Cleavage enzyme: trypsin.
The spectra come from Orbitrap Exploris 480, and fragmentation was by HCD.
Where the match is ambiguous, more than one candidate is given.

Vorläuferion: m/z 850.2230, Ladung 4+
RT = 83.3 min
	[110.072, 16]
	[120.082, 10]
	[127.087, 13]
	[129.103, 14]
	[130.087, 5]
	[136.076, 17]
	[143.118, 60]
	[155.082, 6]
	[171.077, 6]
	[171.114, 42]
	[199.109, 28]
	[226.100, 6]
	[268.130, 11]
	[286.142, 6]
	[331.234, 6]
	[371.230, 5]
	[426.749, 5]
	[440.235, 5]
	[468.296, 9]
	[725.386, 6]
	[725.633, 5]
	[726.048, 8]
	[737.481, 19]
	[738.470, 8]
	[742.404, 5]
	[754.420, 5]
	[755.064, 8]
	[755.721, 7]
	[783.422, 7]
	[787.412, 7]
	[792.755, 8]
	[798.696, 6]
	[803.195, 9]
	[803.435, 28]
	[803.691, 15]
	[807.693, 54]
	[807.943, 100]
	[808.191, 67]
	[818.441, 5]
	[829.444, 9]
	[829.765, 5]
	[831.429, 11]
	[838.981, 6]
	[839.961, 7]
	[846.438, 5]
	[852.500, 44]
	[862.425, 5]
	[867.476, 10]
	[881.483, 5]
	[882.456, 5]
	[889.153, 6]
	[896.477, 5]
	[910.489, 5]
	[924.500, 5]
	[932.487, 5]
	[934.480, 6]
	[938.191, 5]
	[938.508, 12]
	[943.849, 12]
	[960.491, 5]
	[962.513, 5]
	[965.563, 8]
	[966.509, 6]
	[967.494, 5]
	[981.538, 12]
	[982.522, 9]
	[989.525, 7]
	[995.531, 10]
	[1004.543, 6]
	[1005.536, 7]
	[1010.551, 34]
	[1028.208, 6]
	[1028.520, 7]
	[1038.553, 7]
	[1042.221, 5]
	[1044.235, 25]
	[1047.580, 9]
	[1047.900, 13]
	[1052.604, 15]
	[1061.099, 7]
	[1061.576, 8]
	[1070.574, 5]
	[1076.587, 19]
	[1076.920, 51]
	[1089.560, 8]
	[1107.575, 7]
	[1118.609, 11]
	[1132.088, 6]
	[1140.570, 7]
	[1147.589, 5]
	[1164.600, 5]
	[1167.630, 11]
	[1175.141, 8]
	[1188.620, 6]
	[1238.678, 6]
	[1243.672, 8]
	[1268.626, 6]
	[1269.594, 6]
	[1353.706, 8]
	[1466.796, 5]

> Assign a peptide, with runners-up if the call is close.
GLPTSLTELHLDGNKINKLDADSLN[+0.9840]GLVHLAK (confidence 0.98)

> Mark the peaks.
807.943 y(30)⁴⁺ M+1, 808.191 y(30)⁴⁺ M+2, 143.118 a(2), 807.693 y(30)⁴⁺, 1076.920 y(30)³⁺ M+1, 852.500 y(8), 171.114 b(2), 1010.551 y(28)³⁺, 1044.235 y(29)³⁺, 1076.587 y(30)³⁺, 737.481 y(7), 110.072 imm(H), 1052.604 y(10), 129.103 y(1)-H2O, 981.538 y(27)³⁺, 943.849 y(26)³⁺, 1167.630 y(11), 268.130 internal-PTS-H2O, 1118.609 y(21)²⁺, 468.296 y(4), 829.444 y(23)³⁺, 1353.706 y(13), 1175.141 y(22)²⁺, 965.563 y(9), 1243.672 y(23)²⁺, 783.422 y(29)⁴⁺, 1061.099 y(20)²⁺, 1107.575 b(21)-NH3²⁺, 286.142 internal-PTS, 725.386 y(14)-NH3²⁺, 1238.678 y(12), 331.234 y(3), 426.749 y(8)²⁺, 1164.600 b(22)-H2O²⁺, 1466.796 y(14), 846.438 y(16)-NH3²⁺, 130.087 y(1)-NH3